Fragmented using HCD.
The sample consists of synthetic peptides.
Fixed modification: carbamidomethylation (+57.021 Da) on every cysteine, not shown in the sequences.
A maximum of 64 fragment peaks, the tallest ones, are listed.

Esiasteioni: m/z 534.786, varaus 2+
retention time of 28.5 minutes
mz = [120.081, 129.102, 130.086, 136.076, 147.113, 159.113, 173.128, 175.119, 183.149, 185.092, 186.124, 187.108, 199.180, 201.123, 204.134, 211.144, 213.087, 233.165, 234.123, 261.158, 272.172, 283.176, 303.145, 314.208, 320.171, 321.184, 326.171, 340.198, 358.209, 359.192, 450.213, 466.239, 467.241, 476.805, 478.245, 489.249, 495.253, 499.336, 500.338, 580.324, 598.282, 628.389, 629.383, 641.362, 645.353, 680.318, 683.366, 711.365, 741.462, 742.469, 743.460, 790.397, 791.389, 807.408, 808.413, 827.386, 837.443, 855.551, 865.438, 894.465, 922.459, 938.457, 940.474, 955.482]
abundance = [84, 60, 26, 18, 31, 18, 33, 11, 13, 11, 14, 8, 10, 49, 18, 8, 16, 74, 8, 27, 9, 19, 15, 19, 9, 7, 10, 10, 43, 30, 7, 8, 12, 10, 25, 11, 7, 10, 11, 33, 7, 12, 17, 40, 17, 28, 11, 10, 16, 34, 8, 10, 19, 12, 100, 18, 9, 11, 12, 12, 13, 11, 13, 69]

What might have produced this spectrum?
LFYRMPGGK [99%]

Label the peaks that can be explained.
m/z 147.113: y1 +K
m/z 204.134: y2 +G
m/z 358.209: y4 +PG
m/z 489.249: y5 +M
m/z 645.353: y6 +R
m/z 955.482: y8 +FY
m/z 478.245: y8²⁺
m/z 261.158: b2 +LF
m/z 580.324: b4 +YR
m/z 711.365: b5 +M
m/z 808.413: b6 +P
m/z 865.438: b7 +G
m/z 922.459: b8 +G
m/z 129.102: y1-H2O
m/z 130.086: y1-NH3
m/z 186.124: y2-H2O
m/z 187.108: y2-NH3
m/z 340.198: y4-H2O
m/z 938.457: y8-NH3
m/z 791.389: b6-NH3
m/z 233.165: a2
m/z 683.366: a5
m/z 837.443: a7
m/z 894.465: a8
m/z 320.171: int YR
m/z 467.241: int FYR
m/z 598.282: int FYRM
m/z 120.081: immonium F
m/z 136.076: immonium Y

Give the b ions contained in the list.
b2, b4, b5, b6, b7 and b8.